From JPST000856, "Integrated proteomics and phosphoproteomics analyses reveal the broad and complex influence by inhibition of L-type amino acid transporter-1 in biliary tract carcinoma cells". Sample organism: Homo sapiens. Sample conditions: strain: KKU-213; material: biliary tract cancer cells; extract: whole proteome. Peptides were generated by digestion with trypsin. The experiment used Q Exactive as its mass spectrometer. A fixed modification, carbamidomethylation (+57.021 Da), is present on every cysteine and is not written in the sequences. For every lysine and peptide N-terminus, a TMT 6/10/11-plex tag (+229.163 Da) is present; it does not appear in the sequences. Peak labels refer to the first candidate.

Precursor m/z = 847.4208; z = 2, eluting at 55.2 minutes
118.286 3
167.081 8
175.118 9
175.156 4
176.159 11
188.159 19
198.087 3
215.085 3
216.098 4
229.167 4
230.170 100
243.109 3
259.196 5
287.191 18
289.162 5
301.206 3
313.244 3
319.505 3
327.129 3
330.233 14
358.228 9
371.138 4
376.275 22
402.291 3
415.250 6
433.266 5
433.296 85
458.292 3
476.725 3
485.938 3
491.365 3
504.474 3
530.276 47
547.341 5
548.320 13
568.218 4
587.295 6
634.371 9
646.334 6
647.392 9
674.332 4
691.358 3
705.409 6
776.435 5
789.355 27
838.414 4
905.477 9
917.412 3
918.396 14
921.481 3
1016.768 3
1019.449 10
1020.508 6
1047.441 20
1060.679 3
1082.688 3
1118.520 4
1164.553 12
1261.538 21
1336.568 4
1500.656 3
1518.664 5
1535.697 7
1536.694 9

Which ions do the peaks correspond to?
376.275	y1 +K
433.296	y2 +G
548.320	y3 +D
647.392	y4 +V
776.435	y5 +E
905.477	y6 +E
1020.508	y7 +D
1164.553	y9 +GS
287.191	b1 +G
358.228	b2 +A
415.250	b3 +G
530.276	b4 +D
587.295	b5 +G
674.332	b6 +S
789.355	b7 +D
918.396	b8 +E
1047.441	b9 +E
1261.538	b11 +VD
259.196	a1
330.233	a2
646.334	a6
1019.449	a9
838.414	parent-H2O 2+
230.170	tag ion

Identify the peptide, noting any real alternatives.
GAGDGSDEEVDGK, 99%

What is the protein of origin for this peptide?
Myosin-9 (MYH9, P35579), residues 1938 to 1950.